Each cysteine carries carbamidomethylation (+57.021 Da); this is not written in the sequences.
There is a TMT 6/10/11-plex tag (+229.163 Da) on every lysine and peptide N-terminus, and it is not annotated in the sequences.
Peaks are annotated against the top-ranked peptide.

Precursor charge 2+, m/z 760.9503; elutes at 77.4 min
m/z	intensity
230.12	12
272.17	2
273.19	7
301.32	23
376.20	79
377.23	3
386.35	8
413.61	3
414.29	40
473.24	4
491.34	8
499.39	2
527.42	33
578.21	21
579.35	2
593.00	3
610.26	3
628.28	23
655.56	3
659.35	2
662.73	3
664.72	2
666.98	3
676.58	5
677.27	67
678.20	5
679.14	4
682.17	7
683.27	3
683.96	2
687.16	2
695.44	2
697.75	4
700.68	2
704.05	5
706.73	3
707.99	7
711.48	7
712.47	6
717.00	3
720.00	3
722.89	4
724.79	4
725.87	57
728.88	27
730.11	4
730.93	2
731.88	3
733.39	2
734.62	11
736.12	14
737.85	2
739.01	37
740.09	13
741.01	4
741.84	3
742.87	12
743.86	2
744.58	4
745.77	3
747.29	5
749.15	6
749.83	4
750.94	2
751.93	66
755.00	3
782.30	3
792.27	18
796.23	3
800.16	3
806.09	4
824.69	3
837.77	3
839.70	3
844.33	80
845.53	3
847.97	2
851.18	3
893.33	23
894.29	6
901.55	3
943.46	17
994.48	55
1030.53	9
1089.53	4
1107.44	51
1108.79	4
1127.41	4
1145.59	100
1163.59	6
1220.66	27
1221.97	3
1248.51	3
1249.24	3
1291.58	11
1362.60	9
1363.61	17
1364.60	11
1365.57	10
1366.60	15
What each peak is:
273.19	a1
301.32	b1
376.20	y1
377.23	y1 iso1
386.35	a2
414.29	b2
473.24	y2-H2O
491.34	y2
499.39	a3
527.42	b3
578.21	y3
579.35	y3 iso1
610.26	b4-H2O
628.28	b4
659.35	y4-H2O
677.27	y4
678.20	y4 iso1
711.48	b5-H2O
751.93	p-H2O(2+)
792.27	y5
844.33	b6
893.33	y6
894.29	y6 iso1
943.46	b7
994.48	y7
1030.53	b8
1089.53	y8-H2O
1107.44	y8
1127.41	b9-H2O
1145.59	b9
1220.66	y9
Best candidate: AILTTDVSDK
ID confidence: 0.99
Could also be: none in contention
Modifications: only the fixed ones
Formula: C61[13C]8H119N13[15N]2O22
Calculated mass: 1519.8863 Da
Explained intensity: 64%
Bond coverage: 9 of 9
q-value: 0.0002
Organism: Mus musculus
Precursor neutral mass: 1519.886 Da

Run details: The biological source of the sample is Mus musculus. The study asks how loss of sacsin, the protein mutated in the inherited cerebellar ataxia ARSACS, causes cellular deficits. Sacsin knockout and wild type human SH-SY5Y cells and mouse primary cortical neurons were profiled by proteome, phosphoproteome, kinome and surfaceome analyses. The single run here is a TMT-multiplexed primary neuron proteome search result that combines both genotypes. Proteolysis was carried out with trypsin. The fragmentation method was CID. Expect fragment mass errors of up to 0.5 m/z.